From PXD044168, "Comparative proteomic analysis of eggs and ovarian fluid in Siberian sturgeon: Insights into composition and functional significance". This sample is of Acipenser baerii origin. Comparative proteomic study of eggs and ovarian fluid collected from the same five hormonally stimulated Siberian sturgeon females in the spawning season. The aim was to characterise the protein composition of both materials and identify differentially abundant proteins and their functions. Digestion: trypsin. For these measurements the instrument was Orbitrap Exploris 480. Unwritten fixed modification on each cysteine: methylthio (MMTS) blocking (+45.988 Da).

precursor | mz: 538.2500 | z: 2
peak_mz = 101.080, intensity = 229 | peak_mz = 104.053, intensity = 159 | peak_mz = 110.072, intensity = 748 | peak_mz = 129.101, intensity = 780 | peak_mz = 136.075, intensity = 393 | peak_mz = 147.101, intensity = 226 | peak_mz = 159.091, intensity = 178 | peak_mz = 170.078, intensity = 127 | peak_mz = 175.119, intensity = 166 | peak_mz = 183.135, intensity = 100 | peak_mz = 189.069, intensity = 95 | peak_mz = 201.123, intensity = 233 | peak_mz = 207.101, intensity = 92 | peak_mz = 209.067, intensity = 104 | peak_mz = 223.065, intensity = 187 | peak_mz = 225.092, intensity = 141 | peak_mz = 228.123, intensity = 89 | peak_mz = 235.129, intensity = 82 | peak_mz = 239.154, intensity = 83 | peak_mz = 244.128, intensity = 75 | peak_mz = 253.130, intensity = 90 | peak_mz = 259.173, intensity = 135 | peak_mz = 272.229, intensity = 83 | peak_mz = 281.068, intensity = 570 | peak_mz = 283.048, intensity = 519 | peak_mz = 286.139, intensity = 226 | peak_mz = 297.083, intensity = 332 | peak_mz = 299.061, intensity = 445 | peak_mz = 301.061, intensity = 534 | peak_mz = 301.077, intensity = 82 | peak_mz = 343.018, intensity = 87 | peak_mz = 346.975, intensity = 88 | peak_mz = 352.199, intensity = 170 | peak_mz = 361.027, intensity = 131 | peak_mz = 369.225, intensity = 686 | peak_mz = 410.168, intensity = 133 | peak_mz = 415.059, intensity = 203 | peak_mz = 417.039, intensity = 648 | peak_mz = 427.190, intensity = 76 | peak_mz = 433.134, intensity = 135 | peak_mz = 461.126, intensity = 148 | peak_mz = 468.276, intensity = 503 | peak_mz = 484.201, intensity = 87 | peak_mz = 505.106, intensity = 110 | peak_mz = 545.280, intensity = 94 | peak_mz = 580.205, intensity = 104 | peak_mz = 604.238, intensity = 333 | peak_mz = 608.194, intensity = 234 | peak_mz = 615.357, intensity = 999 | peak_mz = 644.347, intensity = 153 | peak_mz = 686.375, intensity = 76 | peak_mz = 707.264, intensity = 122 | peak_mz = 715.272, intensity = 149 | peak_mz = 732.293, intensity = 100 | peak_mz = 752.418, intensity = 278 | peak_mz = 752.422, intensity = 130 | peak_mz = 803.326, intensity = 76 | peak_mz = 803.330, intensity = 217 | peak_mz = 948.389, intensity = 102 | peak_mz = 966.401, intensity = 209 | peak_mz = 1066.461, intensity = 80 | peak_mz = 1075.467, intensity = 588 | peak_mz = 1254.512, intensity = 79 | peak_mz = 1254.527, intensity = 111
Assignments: 175.119 y1, 369.225 y3, 615.357 y5, 752.422 y6, 461.126 b4, 608.194 b5, 707.264 b6, 352.199 y3-NH3, 433.134 a4, 110.072 immonium H
Potential peptides:
1. CSSHFVPPR	90%
Mods: only the fixed ones
Elemental formula: C46H70N14O12S2
Precursor error: +10.7 ppm
Share of listed intensity explained: 24%
Bond coverage: 5 of 8
Neutral mass: 1074.485 Da
Peptide ends: one end was not made by the enzyme